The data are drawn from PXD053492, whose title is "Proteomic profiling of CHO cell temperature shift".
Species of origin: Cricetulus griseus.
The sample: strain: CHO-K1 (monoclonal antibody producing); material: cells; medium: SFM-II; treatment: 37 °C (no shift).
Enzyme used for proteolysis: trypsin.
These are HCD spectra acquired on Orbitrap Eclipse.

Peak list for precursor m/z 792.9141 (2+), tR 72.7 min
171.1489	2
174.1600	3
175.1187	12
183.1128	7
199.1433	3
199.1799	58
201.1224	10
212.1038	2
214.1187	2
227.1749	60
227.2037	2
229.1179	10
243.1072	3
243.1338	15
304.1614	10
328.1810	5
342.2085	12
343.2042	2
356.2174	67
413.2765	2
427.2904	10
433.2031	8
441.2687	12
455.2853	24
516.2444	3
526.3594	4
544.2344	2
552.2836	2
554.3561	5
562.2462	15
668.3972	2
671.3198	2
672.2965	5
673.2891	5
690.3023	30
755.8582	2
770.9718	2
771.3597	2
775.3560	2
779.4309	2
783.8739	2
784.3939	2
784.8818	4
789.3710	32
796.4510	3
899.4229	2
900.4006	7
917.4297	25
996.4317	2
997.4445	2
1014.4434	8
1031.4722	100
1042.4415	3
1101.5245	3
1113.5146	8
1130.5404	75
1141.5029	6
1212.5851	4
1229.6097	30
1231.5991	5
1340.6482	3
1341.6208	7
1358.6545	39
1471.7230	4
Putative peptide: ILEVVNQVQEEER
Match probability: 99%
Mods: none
Calculated mass: 1583.8155 Da
Precursor mass error: -1.2 ppm
Neutral mass: 1583.814 Da
Fragment matches: {"175.1187": "y1 +R", "304.1614": "y2 +E", "433.2031": "y3 +E", "562.2462": "y4 +E", "690.3023": "y5 +Q", "789.3710": "y6 +V", "917.4297": "y7 +Q", "1031.4722": "y8 +N", "516.2444": "y8^2+", "1130.5404": "y9 +V", "1229.6097": "y10 +V", "1358.6545": "y11 +E", "1471.7230": "y12 +L", "227.1749": "b2 +IL", "356.2174": "b3 +E", "455.2853": "b4 +V", "554.3561": "b5 +V", "668.3972": "b6 +N", "796.4510": "b7 +Q", "544.2344": "y4-H2O", "672.2965": "y5-H2O", "771.3597": "y6-H2O", "899.4229": "y7-H2O", "900.4006": "y7-NH3", "1014.4434": "y8-NH3", "1113.5146": "y9-NH3", "1212.5851": "y10-NH3", "1340.6482": "y11-H2O", "1341.6208": "y11-NH3", "671.3198": "y11-NH3^2+", "779.4309": "b7-NH3", "199.1799": "a2", "427.2904": "a4", "526.3594": "a5", "784.3939": "precursor-NH3^2+", "171.1489": "internal VV-CO", "199.1433": "internal VV", "201.1224": "internal EV-CO", "214.1187": "internal VN", "229.1179": "internal EV", "243.1072": "internal NQ", "243.1338": "internal LE", "441.2687": "internal LEVV"}